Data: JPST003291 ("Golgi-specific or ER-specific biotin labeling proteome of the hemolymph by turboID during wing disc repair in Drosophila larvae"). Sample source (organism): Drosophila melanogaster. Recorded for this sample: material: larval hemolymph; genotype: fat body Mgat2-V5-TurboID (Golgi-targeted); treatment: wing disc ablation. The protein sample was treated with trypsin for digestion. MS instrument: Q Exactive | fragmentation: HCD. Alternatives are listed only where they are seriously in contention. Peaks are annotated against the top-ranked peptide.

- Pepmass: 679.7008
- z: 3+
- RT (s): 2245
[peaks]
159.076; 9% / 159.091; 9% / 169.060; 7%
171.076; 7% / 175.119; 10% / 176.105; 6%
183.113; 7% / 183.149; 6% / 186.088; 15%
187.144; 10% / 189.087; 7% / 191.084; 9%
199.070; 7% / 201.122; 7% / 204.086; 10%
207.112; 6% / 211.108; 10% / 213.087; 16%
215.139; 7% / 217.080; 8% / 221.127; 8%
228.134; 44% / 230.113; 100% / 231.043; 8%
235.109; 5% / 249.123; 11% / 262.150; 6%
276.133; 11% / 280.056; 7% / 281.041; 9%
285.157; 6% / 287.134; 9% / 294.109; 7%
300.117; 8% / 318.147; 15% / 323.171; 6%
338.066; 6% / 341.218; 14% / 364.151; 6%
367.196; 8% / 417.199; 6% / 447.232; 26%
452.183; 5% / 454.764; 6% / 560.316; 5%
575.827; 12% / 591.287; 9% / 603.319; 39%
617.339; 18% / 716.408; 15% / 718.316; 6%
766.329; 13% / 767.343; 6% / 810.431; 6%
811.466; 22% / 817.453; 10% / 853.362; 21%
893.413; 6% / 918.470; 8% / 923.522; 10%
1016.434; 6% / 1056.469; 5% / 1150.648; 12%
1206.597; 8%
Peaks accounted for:
ion	m/z
b2-NH3	211.108
y2-NH3	213.087
b2	228.134
y2	230.113
b3	341.218
internal TSEV	417.199
b8++	454.764
b10++	575.827
b7	811.466
b10	1150.648
Candidate: VQILDKNPIEITSEVQPN
Reliability: 0.90
Modified residues: none; Elemental formula: C89H149N23O31; Monoisotopic mass: 2036.0790 Da; Protein: Apolipophorins (apolpp, Q9V496); Measured neutral mass: 2036.081 Da; Peptide ends: one end was not made by the enzyme; Order not fixed by the main ion series: V1-Q2, L4-N7, I9-E10, I11-Q16, P17-N18